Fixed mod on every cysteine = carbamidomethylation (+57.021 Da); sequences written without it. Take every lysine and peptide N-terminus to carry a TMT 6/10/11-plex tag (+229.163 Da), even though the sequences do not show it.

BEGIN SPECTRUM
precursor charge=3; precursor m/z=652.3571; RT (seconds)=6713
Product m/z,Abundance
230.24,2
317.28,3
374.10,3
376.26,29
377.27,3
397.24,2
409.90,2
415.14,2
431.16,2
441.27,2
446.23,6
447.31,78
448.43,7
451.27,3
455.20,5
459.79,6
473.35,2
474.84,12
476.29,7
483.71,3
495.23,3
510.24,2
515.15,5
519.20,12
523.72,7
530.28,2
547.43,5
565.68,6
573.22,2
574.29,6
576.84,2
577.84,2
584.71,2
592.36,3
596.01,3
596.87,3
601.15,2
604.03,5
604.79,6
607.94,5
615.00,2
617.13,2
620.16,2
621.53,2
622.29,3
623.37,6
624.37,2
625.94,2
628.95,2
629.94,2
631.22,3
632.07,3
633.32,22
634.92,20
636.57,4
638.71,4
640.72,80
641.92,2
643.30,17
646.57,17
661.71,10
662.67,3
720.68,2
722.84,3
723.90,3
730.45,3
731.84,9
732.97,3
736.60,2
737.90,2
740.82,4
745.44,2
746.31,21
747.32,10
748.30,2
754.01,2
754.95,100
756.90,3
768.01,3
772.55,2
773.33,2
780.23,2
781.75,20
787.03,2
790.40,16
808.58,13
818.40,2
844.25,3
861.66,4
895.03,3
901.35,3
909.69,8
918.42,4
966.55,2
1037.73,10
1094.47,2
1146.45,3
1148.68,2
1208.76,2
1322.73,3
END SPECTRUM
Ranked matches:
  FVFGQTGAGNNWAK (99%)
Modifications: only the fixed ones
Monoisotopic mass: 1954.0467 Da
Matched intensity: 50%
Backbone bonds with an ion: 10 of 13
Peak identities:
ion	m/z
y1+	376.26
y2+	447.31
y3+	633.32
y6+	918.42
y7++	495.23
y9++	574.29
b2+	476.29
b3+	623.37
b5+	808.58
b6+	909.69
b7+	966.55
b8+	1037.73
b8++	519.20
b9+	1094.47
b11+	1322.73
b11++	661.71
b12++	754.95
b7-H2O++	474.84
y12-NH3++ or y12-H2O++	731.84
b12-H2O++ or b12-NH3++	746.31
parent-H2O+++	646.57
b3+ 13C	624.37

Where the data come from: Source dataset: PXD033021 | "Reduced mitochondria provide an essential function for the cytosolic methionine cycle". The sample analysed here came from Paratrimastix pyriformis. Sample conditions: material: cells; tmt channels: differential centrifugation subcellular fractions (LOPIT). Enzyme: trypsin. The instrument was Orbitrap Fusion, and the fragmentation method was CID. The fragment scans are low resolution (about ±0.5 m/z).